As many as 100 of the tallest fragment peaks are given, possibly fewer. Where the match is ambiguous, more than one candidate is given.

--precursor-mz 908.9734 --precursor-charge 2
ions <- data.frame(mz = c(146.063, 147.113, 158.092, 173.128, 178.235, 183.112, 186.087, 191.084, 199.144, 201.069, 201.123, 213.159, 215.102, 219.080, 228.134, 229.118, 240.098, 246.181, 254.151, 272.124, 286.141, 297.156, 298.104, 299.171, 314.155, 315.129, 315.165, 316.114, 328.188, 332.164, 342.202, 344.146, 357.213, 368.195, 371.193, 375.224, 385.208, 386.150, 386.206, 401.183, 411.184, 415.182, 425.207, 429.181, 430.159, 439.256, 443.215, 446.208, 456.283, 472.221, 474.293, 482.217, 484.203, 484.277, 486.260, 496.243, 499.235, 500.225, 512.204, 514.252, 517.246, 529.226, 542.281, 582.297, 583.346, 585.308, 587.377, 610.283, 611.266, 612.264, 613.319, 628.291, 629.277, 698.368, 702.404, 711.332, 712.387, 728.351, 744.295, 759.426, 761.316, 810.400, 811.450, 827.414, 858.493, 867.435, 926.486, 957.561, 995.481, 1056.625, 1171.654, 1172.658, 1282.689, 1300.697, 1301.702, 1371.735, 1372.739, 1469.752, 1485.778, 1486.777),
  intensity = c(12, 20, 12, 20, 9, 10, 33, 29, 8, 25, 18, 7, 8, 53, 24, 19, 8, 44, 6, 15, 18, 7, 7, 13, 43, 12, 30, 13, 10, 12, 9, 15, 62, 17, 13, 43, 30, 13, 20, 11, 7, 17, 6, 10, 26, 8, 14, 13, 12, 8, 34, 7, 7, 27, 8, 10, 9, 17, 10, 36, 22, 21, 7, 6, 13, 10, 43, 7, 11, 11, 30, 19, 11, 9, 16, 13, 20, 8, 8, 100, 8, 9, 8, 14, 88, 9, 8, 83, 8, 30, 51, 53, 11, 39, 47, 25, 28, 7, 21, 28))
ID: MSINAEDVVVGDLVEVK (high)
Mods: none
Elemental formula: C78H133N19O28S
Precursor error: +1.9 ppm
Matched intensity: 76%
Peak labels: 147.113 y1; 158.092 int. NA-CO; 173.128 int. SI-CO; 183.112 int. SI-H2O; 186.087 int. NA; 191.084 a2; 199.144 int. VV; 201.069 b2-H2O; 201.123 int. SI; 213.159 int. LV; 215.102 int. DV; 219.080 b2; 228.134 int. IN; 229.118 int. DL; 246.181 y2; 272.124 int. VGD; 286.141 int. GDL; 297.156 int. SIN-H2O; 298.104 int. AED-H2O; 299.171 int. INA; 314.155 b3-H2O; 315.129 int. NAE; 315.165 int. SIN; 316.114 int. AED; 328.188 int. DLV; 332.164 b3; 342.202 int. LVE; 344.146 int. EDV; 357.213 y3-H2O; 371.193 int. VVGD; 375.224 y3; 385.208 int. VGDL; 386.206 int. SINA; 415.182 int. AEDV; 429.181 b4-NH3; 430.159 int. NAED; 443.215 int. EDVV; 446.208 b4; 456.283 y4-H2O; 474.293 y4; 499.235 b5-H2O; 517.246 b5; 587.377 y5; 702.404 y6; 759.426 y7; 761.316 b7; 858.493 y8; 957.561 y9; 1056.625 y10; 1171.654 y11; 1172.658 y11 iso1; 1282.689 y12-H2O; 1300.697 y12; 1301.702 y12 iso1; 1371.735 y13; 1372.739 y13 iso1; 1485.778 y14; 1486.777 y14 iso1

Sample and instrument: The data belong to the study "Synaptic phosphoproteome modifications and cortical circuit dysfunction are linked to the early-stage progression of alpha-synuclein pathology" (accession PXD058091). Sampled organism(s): Mus musculus. Proteolysis was carried out with trypsin. Instrument: Orbitrap Fusion Lumos; fragmentation: HCD.